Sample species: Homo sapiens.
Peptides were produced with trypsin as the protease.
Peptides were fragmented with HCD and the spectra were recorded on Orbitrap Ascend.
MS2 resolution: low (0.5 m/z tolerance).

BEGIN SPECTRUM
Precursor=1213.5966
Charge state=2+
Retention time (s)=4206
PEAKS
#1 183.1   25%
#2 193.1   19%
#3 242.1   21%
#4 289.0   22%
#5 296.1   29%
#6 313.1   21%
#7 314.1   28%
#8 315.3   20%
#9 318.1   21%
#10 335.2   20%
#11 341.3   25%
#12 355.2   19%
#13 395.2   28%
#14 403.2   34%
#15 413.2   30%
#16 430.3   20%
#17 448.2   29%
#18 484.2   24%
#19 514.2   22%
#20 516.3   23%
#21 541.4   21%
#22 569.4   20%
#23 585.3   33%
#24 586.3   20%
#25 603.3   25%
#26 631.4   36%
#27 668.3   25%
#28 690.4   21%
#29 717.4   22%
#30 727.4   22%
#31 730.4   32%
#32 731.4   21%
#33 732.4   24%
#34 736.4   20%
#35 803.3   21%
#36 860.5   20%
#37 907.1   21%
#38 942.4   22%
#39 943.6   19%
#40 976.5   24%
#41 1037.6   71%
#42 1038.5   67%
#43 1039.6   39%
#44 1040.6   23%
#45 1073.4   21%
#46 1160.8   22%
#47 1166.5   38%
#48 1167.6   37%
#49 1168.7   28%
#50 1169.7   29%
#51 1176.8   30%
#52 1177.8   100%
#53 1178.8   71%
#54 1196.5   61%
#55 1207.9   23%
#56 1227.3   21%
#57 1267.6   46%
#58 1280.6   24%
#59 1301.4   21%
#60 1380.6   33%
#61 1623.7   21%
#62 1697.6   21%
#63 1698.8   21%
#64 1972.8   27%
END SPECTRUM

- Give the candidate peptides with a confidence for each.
  GALVLGYEGWLAGYQMNFETAK[Label:13C(6)15N(2)] (confidence 99%)

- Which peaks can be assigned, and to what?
  1196.5 = y_10, 1267.6 = y_11, 585.3 = y_5-18, 1380.6 = y_12, 1972.8 = y_17, 603.3 = y_5, 341.3 = b_4, 976.5 = y_8, 717.4 = y_6, 803.3 = b_8, 1623.7 = y_14, 313.1 = a_4, 242.1 = b_3, 860.5 = b_9

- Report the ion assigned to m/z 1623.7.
  The m/z 1623.7 peak is y_14, meaning the last 14 residues (GWLAGYQMNFETAK), charge 1+.

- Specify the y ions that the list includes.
  y5, y6, y8, y10, y11, y12, y14 and y17.

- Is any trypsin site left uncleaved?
  Zero missed sites.

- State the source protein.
  Non-selective voltage-gated ion channel VDAC1 (VDAC1, P21796), residues 140 to 161.